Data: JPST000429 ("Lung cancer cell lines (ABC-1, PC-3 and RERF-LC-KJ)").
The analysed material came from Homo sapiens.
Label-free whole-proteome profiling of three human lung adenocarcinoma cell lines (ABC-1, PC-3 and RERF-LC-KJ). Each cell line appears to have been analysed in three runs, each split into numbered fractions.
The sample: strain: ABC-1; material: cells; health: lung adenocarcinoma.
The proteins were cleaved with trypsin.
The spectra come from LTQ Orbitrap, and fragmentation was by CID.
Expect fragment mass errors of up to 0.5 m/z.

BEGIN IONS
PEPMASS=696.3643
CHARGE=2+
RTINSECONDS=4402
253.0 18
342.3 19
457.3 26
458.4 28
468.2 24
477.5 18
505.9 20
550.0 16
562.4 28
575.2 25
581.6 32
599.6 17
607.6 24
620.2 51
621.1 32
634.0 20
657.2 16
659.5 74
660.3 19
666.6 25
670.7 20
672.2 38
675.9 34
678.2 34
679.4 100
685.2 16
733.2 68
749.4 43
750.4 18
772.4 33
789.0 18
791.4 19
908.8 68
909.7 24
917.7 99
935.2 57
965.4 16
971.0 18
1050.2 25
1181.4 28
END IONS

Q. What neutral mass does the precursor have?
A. 1390.714 Da, i.e. (m/z − 1.00728) × 2.

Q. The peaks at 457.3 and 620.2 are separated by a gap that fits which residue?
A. Between the peaks lies a gap of 162.9, matching tyrosine (Y), for which the residue mass is 163.1.

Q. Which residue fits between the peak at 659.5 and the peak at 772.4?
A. A gap of 112.9 fits leucine or isoleucine (L/I), residue mass 113.1.

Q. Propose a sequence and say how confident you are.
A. PLMDYLPTWQK
Estimated confidence: near certain

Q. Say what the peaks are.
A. 562.4 (y4), 659.5 (y5), 772.4 (y6), 935.2 (y7), 468.2 (y7²⁺), 1181.4 (y9), 342.3 (b3), 457.3 (b4), 620.2 (b5), 733.2 (b6)

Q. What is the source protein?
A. Peroxisomal membrane protein PEX16 (PEX16, Q9Y5Y5), residues 319 to 329.

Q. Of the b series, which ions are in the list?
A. b3, b4, b5 and b6.

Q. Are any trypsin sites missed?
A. The peptide contains none.

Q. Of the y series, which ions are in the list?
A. y4, y5, y6, y7 and y9.